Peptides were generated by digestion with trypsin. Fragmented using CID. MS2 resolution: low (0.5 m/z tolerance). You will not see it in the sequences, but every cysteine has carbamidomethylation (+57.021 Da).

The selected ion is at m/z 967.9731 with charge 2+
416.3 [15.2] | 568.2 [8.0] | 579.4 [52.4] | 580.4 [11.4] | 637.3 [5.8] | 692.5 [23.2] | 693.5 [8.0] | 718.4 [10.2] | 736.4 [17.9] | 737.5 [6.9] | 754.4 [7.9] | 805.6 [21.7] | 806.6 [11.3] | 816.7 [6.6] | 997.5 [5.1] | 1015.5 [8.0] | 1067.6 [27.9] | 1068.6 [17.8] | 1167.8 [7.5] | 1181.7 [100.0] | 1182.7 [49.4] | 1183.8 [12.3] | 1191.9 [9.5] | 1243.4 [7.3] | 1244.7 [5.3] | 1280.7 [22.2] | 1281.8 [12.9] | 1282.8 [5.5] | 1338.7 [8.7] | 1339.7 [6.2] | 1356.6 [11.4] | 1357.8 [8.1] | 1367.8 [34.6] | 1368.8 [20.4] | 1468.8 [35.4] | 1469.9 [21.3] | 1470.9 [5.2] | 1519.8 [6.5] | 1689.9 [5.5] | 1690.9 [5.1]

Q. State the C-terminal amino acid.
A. Arginine (R).

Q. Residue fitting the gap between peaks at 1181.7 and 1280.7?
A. The gap amounts to 99.0; the matching residue is valine (V) at residue mass 99.1.

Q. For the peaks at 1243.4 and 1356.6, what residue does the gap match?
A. The gap amounts to 113.2; the matching residue is leucine or isoleucine (L/I) at residue mass 113.1.

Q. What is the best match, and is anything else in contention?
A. DMGYTSVNFDLIYGLAR
Confidence: confident
Could also be: n/a

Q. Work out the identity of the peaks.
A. {"y4": 416.3, "y5": 579.4, "y6": 692.5, "y7": 805.6, "y9": 1067.6, "y10": 1181.7, "y11": 1280.7, "y12": 1367.8, "y13": 1468.8, "y14++": 816.7, "b5": 568.2, "b7": 754.4, "b9": 1015.5, "b11": 1243.4, "b12": 1356.6, "b13": 1519.8, "b15": 1689.9, "b6-H2O": 637.3, "b7-H2O": 736.4, "b9-H2O": 997.5, "b12-H2O": 1338.7, "y5 13C": 580.4, "y6 13C": 693.5, "b7-H2O 13C": 737.5, "y7 13C": 806.6, "y9 13C": 1068.6, "y10 13C": 1182.7, "y11 13C": 1281.8, "b12 13C": 1357.8, "y12 13C": 1368.8, "y13 13C": 1469.9, "b15 13C": 1690.9}